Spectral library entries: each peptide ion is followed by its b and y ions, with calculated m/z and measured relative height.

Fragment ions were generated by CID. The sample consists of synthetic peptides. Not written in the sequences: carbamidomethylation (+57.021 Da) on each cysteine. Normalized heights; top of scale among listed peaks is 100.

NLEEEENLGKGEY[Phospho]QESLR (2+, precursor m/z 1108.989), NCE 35
1061.430:100 y8
1246.546:49 y10
1051.968:28 y17^2
921.875:18 b15^2
1359.630:18 y11
875.366:17 y6
1473.673:15 y12
971.432:14 b8
857.354:12 b14^2
1189.525:12 y9
995.425:10 y16^2
1342.612:9 b12
930.904:8 y15^2
375.235:7 y3
858.348:7 b7
632.336:6 y5
793.325:6 b13^2
744.305:5 b6
1004.408:5 y7
1585.642:5 b13
486.219:4 b4
504.278:4 y4
615.262:4 b5
866.383:4 y14^2
1842.743:4 b15
737.340:3 y12^2
801.862:3 y13^2
1028.453:3 b9
1156.548:3 b10
1602.716:3 y13
1713.700:3 b14
595.266:2 y9^2
623.777:2 y10^2
1213.570:2 b11
357.177:1 b3
671.810:1 b12^2
1021.933:1 b17^2
1860.801:1 y15

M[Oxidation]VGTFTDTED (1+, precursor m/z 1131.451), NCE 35
998.414:100 b9
885.347:73 y8
768.323:70 b7
869.371:45 b8
727.278:27 y6
653.296:15 b6
828.326:13 y7
552.249:12 b5
580.210:8 y5
984.416:7 y9
405.180:2 b4

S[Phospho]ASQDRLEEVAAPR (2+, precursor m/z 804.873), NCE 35
520.796:100 y9^2
642.357:90 y6
598.253:63 b10^2
771.400:54 y7
513.314:44 y5
633.772:40 b11^2
1096.431:18 b9
414.246:15 y4
569.160:14 b5
272.172:13 y2
578.309:12 y10^2
343.209:10 y3
1195.499:9 b10
1337.573:9 b12
721.373:8 y13^2
838.345:8 b7
967.388:8 b8
1266.536:8 b11
884.484:7 y8
484.198:6 b8^2
685.855:6 y12^2
725.261:6 b6
454.133:5 b4
717.817:5 b13^2
669.290:4 b12^2
1434.626:3 b13
326.075:2 b3
386.203:2 y7^2
1040.585:2 y9

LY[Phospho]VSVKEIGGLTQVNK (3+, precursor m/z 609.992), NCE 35
736.428:100 y14^2
816.457:92 y8
589.330:73 y5
357.121:52 b2
686.893:49 y13^2
759.436:35 y7
857.942:33 y15^2
593.843:32 y11^2
506.759:27 b8^2
450.217:25 b7^2
456.189:25 b3
642.290:22 b5
563.781:21 b10^2
643.377:21 y12^2
543.221:19 b4
734.876:19 b13^2
929.541:18 y9
784.410:16 b14^2
488.283:14 y4
535.270:14 b9^2
899.427:14 b7
702.414:13 y6
244.645:11 y4^2
841.432:11 b15^2
770.385:10 b6
1012.511:9 b8
261.156:8 y2
360.224:8 y3
529.796:7 y10^2
670.847:7 b12^2
1058.584:7 y10
408.732:6 y8^2
465.274:6 y9^2
620.323:5 b11^2
1069.533:5 b9
1126.554:5 b10
295.169:4 y5^2
1239.638:4 b11
351.711:3 y6^2
380.222:2 y7^2
385.696:2 b6^2

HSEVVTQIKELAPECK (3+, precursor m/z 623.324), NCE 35
865.953:100 y15^2
604.276:75 y5
218.597:71 y3^2
533.239:71 y4
781.384:67 b7
822.437:54 y14^2
846.403:50 y7
894.468:46 b8
608.324:37 y10^2
668.367:37 b12^2
717.360:37 y6
576.306:33 b10^2
861.430:33 b15^2
307.143:25 y2
487.752:25 y8^2
552.278:25 b5
974.498:25 y8
225.098:21 b2
757.916:21 y13^2
544.294:17 y9^2
708.382:17 y12^2
359.184:12 y6^2
511.785:12 b9^2
227.108:8 b4^2
391.196:8 b7^2
436.186:8 y3
453.209:8 b4
632.848:8 b11^2
653.325:8 b6
716.893:8 b13^2
1087.582:8 y9
276.642:4 b5^2
354.141:4 b3
447.738:4 b8^2
658.848:4 y11^2

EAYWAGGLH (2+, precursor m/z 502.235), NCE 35
454.241:100 y5
383.204:97 y4
640.320:29 y6
402.195:21 y7^2
803.383:12 y7
320.664:9 y6^2
326.182:9 y3
621.267:6 b5
201.087:5 b2
364.150:5 b3
550.230:4 b4
156.077:3 y1
437.714:3 y8^2
269.161:2 y2

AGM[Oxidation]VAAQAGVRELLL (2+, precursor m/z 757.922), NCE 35
692.374:100 b14^2
635.832:62 b13^2
579.290:40 b12^2
643.414:13 y5
872.429:10 b10
1270.657:8 b13
799.504:7 y7
716.340:5 b8
1157.573:5 b12
870.541:4 y8
1028.531:4 b11
1069.636:4 y10
514.769:3 b11^2
645.302:3 b7
998.599:3 y9
245.186:2 y2
446.207:2 b5
517.244:2 b6
693.892:2 y13^2
742.482:2 y6
773.361:2 b9
1140.674:2 y11
487.313:1 y4

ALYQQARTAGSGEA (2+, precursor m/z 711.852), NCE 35
667.328:100 b13^2
1003.532:41 b9
619.792:21 y12^2
675.346:17 b6
819.396:17 y9
1147.585:16 b11
831.447:15 b7
604.309:14 b5
748.358:13 y8
1060.553:13 b10
420.173:12 y5
676.334:12 y13^2
947.454:11 y10
574.296:10 b11^2
932.495:10 b8
592.257:8 y7
602.807:7 b12^2
1075.513:7 y11
491.210:6 y6
1204.607:6 b12
476.250:5 b4
276.119:3 y3
363.151:3 y4
530.780:3 b10^2
538.260:3 y11^2
348.192:2 b3
1238.576:2 y12
466.751:1 b8^2
474.231:1 y10^2

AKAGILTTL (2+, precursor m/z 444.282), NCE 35
554.366:100 b6
688.424:92 y7
233.150:71 y2
756.461:70 b8
655.414:61 b7
334.197:59 y3
200.139:49 b2
378.734:12 b8^2
132.102:10 y1
447.281:9 y4
271.176:7 b3
328.198:7 b4
560.365:6 y5
617.387:6 y6
408.763:2 y8^2
816.519:2 y8

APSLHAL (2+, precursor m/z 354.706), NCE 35
319.187:100 y6^2
540.314:38 y5
169.097:16 b2
637.367:6 y6
270.661:5 y5^2
289.158:4 b6^2
506.272:4 b5
203.139:3 y2
253.640:3 b5^2
340.198:3 y3
577.309:3 b6
132.102:2 y1
453.282:2 y4
256.129:1 b3

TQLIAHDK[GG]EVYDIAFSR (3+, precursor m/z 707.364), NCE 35
945.989:100 y15^2
871.431:44 y7
480.257:31 y4
625.330:31 b10^2
832.905:31 y13^2
593.341:29 y5
764.376:20 b12^2
856.436:18 b14^2
409.219:16 y3
889.447:16 y14^2
343.198:14 b3
970.499:14 y8
230.114:13 b2
575.796:13 b9^2
671.344:13 y10^2
664.378:10 b6
797.386:10 y12^2
820.918:10 b13^2
929.970:10 b15^2
973.486:7 b16^2
779.405:6 b7
456.282:5 b4
728.857:5 y11^2
1021.543:5 b8
511.275:4 b8^2
1099.542:4 y9
262.151:3 y2
354.687:2 y6^2
436.219:2 y7^2
485.753:2 y8^2
527.319:2 b5
1150.585:2 b9
1249.654:2 b10
390.206:1 b7^2

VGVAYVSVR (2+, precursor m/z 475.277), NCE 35
694.388:100 y6
623.351:95 y5
460.288:76 y4
397.232:36 y7^2
361.219:35 y3
327.203:31 b4
256.166:26 b3
490.266:26 b5
589.334:21 b6
175.119:15 y1
793.457:15 y7
850.478:13 y8
274.187:9 y2
676.366:7 b7
775.435:7 b8
157.097:6 b2
425.743:6 y8^2
312.179:2 y5^2
347.698:2 y6^2
230.648:1 y4^2

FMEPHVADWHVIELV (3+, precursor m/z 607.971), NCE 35
852.914:100 b14^2
796.372:41 b13^2
590.822:37 y10^2
572.365:12 y5
731.850:10 b12^2
772.399:9 y13^2
707.878:6 y12^2
557.245:5 b9^2
541.287:4 y9^2
675.308:4 b11^2
473.297:3 y4
837.919:3 y14^2
231.170:2 y2
408.159:2 b3
464.205:2 b8^2
505.212:2 b4
927.403:2 b8
279.116:1 b2
625.774:1 b10^2
659.351:1 y11^2
709.424:1 y6